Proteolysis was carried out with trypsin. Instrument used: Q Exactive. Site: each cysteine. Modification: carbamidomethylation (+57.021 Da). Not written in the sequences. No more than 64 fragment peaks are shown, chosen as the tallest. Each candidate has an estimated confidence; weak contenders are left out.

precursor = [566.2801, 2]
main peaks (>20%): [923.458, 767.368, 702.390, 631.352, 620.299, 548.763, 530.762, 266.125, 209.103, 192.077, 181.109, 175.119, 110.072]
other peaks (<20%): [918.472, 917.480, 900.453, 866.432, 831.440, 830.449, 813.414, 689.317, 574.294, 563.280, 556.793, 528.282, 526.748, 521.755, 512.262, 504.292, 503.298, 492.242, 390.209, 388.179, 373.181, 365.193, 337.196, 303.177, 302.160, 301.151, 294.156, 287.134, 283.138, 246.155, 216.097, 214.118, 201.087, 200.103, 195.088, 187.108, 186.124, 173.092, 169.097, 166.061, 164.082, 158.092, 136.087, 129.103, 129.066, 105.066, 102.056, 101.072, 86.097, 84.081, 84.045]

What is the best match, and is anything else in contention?
AHGVFGASTER (0.99)

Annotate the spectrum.
mz,ion
84.05,imm E-H2O
101.07,internal-GA-CO
102.06,imm E
110.07,imm H
129.07,internal-GA
158.09,y1-NH3
175.12,y1
181.11,a2
195.09,internal-HG
209.10,b2
216.10,internal-GAS
266.13,b3
287.13,y2-NH3
294.16,internal-HGV
337.20,a4
365.19,b4
388.18,y3-NH3
492.24,y4
512.26,b5
521.76,y10-H2O^2+
530.76,y10^2+
563.28,y5
620.30,y6
767.37,y7
866.43,y8
923.46,y9

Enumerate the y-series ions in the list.
y1, y4, y5, y6, y7, y8, y9 and y10.

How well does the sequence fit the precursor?
The theoretical value, m/z 566.2807, yields a relative error of -1.1 ppm.

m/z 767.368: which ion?
The peak at m/z 767.368 is assigned to y7, which represents the last 7 residues (FGASTER), charge 1+.